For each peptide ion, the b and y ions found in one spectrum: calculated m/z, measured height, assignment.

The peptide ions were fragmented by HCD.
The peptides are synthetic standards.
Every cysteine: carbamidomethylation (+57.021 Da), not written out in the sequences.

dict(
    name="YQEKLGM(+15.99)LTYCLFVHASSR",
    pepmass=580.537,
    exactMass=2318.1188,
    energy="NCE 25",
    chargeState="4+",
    data=[(175.119, 47, "y1"), (279.143, 112, "y5²⁺"), (292.129, 261, "b2"), (328.677, 40, "y6²⁺"), (349.183, 46, "y3"), (402.212, 66, "y7²⁺"), (413.869, 32, "y10³⁺"), (420.220, 103, "y4"), (421.172, 30, "b3"), (433.707, 80, "b7²⁺"), (447.552, 41, "y11³⁺"), (458.754, 77, "y8²⁺"), (490.250, 41, "b8²⁺"), (538.769, 203, "y9²⁺"), (540.773, 110, "b9²⁺"), (549.267, 68, "b4"), (557.279, 235, "y5"), (590.960, 20, "y15³⁺"), (620.301, 467, "y10²⁺"), (633.659, 140, "y16³⁺"), (656.347, 97, "y6"), (670.824, 307, "y11²⁺"), (676.673, 999, "y17³⁺"), (702.320, 32, "b11²⁺"), (719.359, 294, "y18³⁺"), (719.372, 294, "b6"), (727.366, 155, "y12²⁺"), (800.884, 37, "y13²⁺"), (803.416, 98, "y7"), (829.395, 95, "y14²⁺"), (866.408, 58, "b7"), (885.937, 25, "y15²⁺"), (916.500, 29, "y8"), (979.492, 36, "b8")]
)

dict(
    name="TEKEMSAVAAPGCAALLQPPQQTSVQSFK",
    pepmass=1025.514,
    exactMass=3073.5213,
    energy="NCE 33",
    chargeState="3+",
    data=[(147.113, 60, "y1"), (294.181, 34, "y2"), (381.213, 72, "y3"), (389.176, 27, "b7²⁺"), (488.235, 42, "b4"), (509.272, 55, "y4"), (575.299, 111, "y10²⁺"), (619.276, 31, "b5"), (623.825, 732, "y11²⁺"), (695.372, 86, "y6"), (702.318, 43, "b14²⁺"), (737.837, 54, "b15²⁺"), (777.345, 63, "b7"), (796.420, 99, "y7"), (876.413, 109, "b8"), (924.479, 70, "y8"), (947.450, 69, "b9"), (1018.487, 195, "b10"), (1029.028, 39, "y19²⁺"), (1052.537, 51, "y9"), (1149.590, 127, "y10"), (1149.599, 127, "y22²⁺"), (1228.634, 60, "y24²⁺"), (1246.643, 999, "y11"), (1358.675, 95, "y26²⁺"), (1374.701, 60, "y12"), (1487.785, 48, "y13")]
)

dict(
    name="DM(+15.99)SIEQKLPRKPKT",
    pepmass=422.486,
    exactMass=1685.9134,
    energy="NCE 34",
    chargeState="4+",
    data=[(120.066, 999, "y1"), (248.160, 79, "y2"), (263.070, 365, "b2"), (280.520, 20, "y7³⁺"), (323.219, 26, "y8³⁺"), (345.213, 134, "y3"), (350.102, 123, "b3"), (363.735, 825, "y6²⁺"), (365.905, 132, "y9³⁺"), (408.919, 125, "y10³⁺"), (420.277, 633, "y7²⁺"), (446.614, 500, "y11³⁺"), (475.624, 374, "y12³⁺"), (484.324, 419, "y8²⁺"), (523.292, 51, "b13³⁺"), (524.636, 52, "y13³⁺"), (548.353, 345, "y9²⁺"), (612.875, 810, "y10²⁺"), (669.417, 69, "y11²⁺"), (726.462, 509, "y6"), (839.546, 146, "y7"), (967.641, 44, "y8")]
)

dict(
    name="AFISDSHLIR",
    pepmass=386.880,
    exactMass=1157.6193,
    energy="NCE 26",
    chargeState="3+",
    data=[(175.119, 92, "y1"), (219.113, 209, "b2"), (269.677, 102, "y4²⁺"), (288.203, 82, "y2"), (313.193, 282, "y5²⁺"), (370.706, 163, "y6²⁺"), (401.287, 176, "y3"), (414.222, 999, "y7²⁺"), (470.764, 634, "y8²⁺"), (538.346, 116, "y4"), (544.298, 47, "y9²⁺"), (625.378, 222, "y5"), (740.405, 273, "y6"), (827.437, 662, "y7"), (940.521, 7, "y8")]
)